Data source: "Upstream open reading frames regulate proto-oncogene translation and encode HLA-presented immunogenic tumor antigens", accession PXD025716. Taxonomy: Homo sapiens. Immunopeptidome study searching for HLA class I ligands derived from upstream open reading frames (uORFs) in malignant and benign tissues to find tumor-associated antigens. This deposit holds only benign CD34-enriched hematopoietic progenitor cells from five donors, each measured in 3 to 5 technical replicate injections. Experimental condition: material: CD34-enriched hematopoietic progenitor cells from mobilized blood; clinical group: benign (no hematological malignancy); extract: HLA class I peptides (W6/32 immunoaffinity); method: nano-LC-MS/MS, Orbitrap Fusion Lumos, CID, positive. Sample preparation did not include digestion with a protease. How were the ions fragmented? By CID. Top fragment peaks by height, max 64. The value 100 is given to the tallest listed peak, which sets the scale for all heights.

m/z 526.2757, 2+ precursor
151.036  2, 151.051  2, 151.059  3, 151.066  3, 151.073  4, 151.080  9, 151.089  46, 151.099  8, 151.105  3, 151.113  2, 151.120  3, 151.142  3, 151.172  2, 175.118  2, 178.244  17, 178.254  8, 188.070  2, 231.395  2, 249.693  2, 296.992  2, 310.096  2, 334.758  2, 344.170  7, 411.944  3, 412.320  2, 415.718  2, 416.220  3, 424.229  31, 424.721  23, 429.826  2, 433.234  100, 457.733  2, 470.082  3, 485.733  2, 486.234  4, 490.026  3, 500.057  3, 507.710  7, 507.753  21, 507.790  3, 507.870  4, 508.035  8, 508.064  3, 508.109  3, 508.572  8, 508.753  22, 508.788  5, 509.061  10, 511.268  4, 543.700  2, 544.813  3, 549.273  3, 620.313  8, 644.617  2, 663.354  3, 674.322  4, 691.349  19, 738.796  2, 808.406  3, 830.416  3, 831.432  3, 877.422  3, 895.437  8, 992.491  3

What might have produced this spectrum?
RSAAYAARW
Confidence in the match: 99%
Competing matches: nothing close

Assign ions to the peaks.
y2-NH3	344.17
b8-NH3++	415.72
b8++	424.23
b5	549.27
b6	620.31
a7	663.35
b7-NH3	674.32
b7	691.35
y7	808.41
b8-NH3	830.42
y8-H2O	877.42
y8	895.44

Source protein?
S-adenosylmethionine synthase isoform type-1 (MAT1A, Q00266), residues 292 to 300 (other genes whose proteins hold it: 1).